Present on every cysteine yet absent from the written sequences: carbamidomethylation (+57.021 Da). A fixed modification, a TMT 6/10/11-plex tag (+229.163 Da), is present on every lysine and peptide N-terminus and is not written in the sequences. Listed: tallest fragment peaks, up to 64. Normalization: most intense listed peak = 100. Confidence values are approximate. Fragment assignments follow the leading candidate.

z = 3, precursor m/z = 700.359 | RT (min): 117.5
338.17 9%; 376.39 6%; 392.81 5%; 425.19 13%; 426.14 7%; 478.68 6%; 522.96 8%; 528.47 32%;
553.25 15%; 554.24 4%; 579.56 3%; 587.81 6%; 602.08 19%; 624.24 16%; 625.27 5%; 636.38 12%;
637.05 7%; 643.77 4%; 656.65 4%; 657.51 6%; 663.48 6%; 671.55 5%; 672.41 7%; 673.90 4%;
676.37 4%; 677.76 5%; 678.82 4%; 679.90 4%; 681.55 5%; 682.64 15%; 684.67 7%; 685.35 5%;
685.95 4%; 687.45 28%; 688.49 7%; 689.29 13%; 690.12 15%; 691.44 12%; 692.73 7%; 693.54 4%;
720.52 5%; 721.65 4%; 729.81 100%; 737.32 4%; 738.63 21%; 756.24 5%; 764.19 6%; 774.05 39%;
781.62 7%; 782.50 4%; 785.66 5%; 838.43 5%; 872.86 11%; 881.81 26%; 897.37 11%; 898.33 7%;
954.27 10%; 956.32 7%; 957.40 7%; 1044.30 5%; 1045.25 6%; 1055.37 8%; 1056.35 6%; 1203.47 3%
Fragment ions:
y2	338.17
y3	425.19
y8 2+	522.96
b8 2+	528.47
y4	553.25
y4 isotope	554.24
b9 2+	602.08
y5	624.24
y5 isotope	625.27
b11-H2O 2+	729.81
y6	737.32
b11 2+	738.63
b12 2+	774.05
b14-H2O 2+ or b14-NH3 2+	872.86
b14 2+	881.81
y7	897.37
y7 isotope	898.33
Call: CLPALGDVFCIAQSYR (0.90)
Modified residues: only the fixed ones | Explained intensity: 52% | Bonds covered: 7 of 15 | Taxon: Mus musculus | Precursor neutral mass: 2098.055 Da | Specificity: one end was not made by the enzyme

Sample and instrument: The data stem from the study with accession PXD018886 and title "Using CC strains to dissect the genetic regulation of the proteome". Sampled organism(s): Mus musculus. Sample details: material: liver; strain: Collaborative Cross inbred strains (mixed); mixed: 10 Collaborative Cross mice of both sexes plus pooled reference channel. Digestion protease: trypsin. These are CID spectra acquired on Orbitrap Fusion Lumos. Low-resolution MS/MS; allow 0.5 m/z on fragment masses.